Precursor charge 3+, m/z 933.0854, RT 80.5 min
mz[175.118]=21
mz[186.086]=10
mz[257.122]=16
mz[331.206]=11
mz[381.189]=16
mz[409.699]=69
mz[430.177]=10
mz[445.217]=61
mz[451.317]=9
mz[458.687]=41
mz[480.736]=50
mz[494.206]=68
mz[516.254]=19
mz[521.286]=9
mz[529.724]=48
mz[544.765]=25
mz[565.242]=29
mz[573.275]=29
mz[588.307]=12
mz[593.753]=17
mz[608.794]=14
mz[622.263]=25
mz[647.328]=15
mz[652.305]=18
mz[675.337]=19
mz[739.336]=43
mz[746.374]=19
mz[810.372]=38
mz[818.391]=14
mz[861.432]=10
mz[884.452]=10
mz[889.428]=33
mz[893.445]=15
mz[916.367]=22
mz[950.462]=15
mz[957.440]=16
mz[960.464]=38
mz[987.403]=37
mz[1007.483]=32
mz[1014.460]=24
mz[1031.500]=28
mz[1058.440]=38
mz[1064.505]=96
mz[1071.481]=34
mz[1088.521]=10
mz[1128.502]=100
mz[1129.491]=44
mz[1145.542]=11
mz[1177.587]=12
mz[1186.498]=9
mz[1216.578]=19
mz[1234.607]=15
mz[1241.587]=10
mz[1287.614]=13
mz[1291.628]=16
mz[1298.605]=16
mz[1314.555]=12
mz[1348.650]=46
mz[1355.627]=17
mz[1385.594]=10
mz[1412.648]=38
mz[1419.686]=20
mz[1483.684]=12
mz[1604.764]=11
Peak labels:
175.12 y1
331.21 y3
652.31 y6
739.34 y7
810.37 y8
957.44 y9
1014.46 y10
1071.48 y11
1128.50 y12
1241.59 y13
1298.61 y14
1355.63 y15
1412.65 y16
1483.68 y17
521.29 b2
916.37 b7
987.40 b8
1058.44 b9
1186.50 b11
1314.56 b13
1385.59 b14
588.31 y6-CH4SO
675.34 y7-CH4SO
746.37 y8-CH4SO
893.45 y9-CH4SO
950.46 y10-CH4SO
1007.48 y11-CH4SO
1064.51 y12-CH4SO
1177.59 y13-CH4SO
1234.61 y14-CH4SO
1291.63 y15-CH4SO
1348.65 y16-CH4SO
1419.69 y17-CH4SO
1604.76 y20-CH4SO
647.33 b4-H3PO4
818.39 b7-H3PO4
889.43 b8-H3PO4
960.46 b9-H3PO4
1031.50 b10-H3PO4
1088.52 b11-H3PO4
1145.54 b12-H3PO4
1216.58 b13-H3PO4
1287.61 b14-H3PO4
186.09 int GGA
257.12 int GGAA
Sequence: [+304.2071]-SEGS[+79.9663]GGGAAAGGAAGGGLGGGFASSSM[+15.9949]GVR - 55%; or [+304.2071]-S[+79.9663]EGSGGGAAAGGAAGGGLGGGFASSSM[+15.9949]GVR - 40%
Localization is not certain.

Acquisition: Sample conditions: fraction: 6. Proteins were cut into peptides with trypsin. The fragmentation method was HCD.